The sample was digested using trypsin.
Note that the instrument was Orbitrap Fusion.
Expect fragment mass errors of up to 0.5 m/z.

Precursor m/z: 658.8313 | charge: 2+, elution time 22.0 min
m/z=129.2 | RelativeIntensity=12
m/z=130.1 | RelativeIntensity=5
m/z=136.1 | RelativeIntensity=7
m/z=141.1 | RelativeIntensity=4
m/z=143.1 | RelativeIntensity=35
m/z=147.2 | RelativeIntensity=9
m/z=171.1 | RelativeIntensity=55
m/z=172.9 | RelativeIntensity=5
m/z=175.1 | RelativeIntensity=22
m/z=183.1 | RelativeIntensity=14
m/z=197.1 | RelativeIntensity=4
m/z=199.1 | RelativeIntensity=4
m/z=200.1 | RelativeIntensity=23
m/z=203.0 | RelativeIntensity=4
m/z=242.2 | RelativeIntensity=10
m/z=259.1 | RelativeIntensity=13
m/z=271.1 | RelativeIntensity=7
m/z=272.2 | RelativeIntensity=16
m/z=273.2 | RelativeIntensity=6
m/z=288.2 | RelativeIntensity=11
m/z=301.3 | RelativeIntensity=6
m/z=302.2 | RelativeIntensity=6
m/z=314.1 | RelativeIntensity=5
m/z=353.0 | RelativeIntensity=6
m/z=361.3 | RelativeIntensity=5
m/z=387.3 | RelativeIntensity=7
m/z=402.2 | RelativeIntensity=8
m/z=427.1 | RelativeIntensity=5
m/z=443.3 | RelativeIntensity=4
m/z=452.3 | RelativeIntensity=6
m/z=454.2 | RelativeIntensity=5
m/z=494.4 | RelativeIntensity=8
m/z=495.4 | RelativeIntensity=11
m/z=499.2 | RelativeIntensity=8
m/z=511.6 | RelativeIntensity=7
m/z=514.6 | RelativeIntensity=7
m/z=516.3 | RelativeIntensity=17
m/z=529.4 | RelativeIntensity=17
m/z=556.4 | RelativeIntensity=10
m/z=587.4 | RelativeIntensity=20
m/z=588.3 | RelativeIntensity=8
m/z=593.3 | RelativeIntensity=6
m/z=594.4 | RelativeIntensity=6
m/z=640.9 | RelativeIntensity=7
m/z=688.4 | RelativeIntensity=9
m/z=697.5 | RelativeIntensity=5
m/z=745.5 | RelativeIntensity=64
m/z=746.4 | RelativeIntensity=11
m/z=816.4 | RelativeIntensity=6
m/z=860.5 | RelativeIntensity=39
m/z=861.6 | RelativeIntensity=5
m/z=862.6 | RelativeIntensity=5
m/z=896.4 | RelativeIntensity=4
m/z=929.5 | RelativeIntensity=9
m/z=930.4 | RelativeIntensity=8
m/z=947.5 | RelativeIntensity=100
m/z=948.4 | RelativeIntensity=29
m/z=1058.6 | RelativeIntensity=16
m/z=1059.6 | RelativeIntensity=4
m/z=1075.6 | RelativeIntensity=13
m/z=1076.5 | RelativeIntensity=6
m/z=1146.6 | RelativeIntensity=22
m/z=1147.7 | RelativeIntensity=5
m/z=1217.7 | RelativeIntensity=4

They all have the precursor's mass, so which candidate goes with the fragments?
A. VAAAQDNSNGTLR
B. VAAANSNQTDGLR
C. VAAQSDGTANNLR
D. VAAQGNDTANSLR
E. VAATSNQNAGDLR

Answer: C, VAAQSDGTANNLR. The b and y ions that match come to 8 for A, 10 for B, 14 for C, 9 for D and 8 for E.

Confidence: almost certain, 99%
Peak identities: 143.1 (a2); 171.1 (b2); 175.1 (y1); 242.2 (b3); 271.1 (y2-NH3); 288.2 (y2); 402.2 (y3); 516.3 (y4); 529.4 (y10-H2O++); 587.4 (y5); 588.3 (y5 isotope); 688.4 (y6); 745.5 (y7); 746.4 (y7 isotope); 860.5 (y8); 861.6 (y8 isotope); 929.5 (y9-H2O); 947.5 (y9); 948.4 (y9 isotope); 1058.6 (y10-NH3); 1059.6 (y10-NH3 isotope); 1075.6 (y10); 1076.5 (y10 isotope); 1146.6 (y11); 1147.7 (y11 isotope); 1217.7 (y12)